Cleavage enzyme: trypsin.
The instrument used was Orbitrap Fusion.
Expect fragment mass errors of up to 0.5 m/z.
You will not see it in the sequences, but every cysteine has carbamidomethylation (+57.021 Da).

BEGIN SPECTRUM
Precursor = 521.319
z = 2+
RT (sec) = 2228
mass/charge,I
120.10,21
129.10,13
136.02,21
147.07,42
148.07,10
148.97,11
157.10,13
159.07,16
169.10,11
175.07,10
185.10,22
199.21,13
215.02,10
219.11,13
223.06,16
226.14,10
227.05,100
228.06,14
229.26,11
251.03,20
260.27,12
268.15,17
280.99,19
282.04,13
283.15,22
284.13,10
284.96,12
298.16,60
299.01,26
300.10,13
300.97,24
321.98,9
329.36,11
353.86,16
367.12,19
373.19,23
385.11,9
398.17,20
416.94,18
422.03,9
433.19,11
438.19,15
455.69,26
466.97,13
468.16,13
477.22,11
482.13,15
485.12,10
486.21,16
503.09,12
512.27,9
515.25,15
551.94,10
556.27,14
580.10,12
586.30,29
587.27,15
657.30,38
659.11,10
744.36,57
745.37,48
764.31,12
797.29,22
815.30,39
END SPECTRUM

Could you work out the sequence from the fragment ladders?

The precursor ion (m/z 521.319, charge 2+) has a neutral mass of 1040.623 Da.

Series: y; read from: C-terminus; start: water plus a proton (19.018):
y1 147.07: +128.05 = K/Q
y3 373.19: +226.12 = maybe E + P, or L/I + L/I; order not shown
y5 515.25: +142.06 = tentatively A + A
y6 586.30: +71.05 = A
y7 657.30: +71.00 = A
y8 744.36: +87.06 = S
y9 815.30: +70.94 = A
The last y ion falls 226.33 short of MH+, which corresponds to maybe E + P, or L/I + L/I; order not shown

In the b series, reading runs from the N-terminus and begins at a proton (1.007):
b2 227.05: +226.04 = maybe E + P, or L/I + L/I; order not shown
b3 298.16: +71.11 = A
b4 385.11: +86.95 = S

That gives <gap 226.04>ASAA<gap 142.06><gap 226.12>(K/Q); these steps do not settle the rest.

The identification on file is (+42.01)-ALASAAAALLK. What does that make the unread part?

Gap 226.04 -> (+42.01)-AL (226.132)
Gap 142.06 -> AA (142.074)
Gap 226.12 -> LL (226.168)
The whole peptide comes to 1040.623 Da, against 1040.623 measured.

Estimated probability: 99%
Fragment matches:
y1: 147.07
b2: 227.05
b3: 298.16
y7++: 329.36
b4-H2O: 367.12
y3: 373.19
b4: 385.11
b5-H2O: 438.19
precursor-H2O++: 512.27
y5: 515.25
y6: 586.30
y7: 657.30
y8: 744.36
b9-H2O: 764.31
y9: 815.30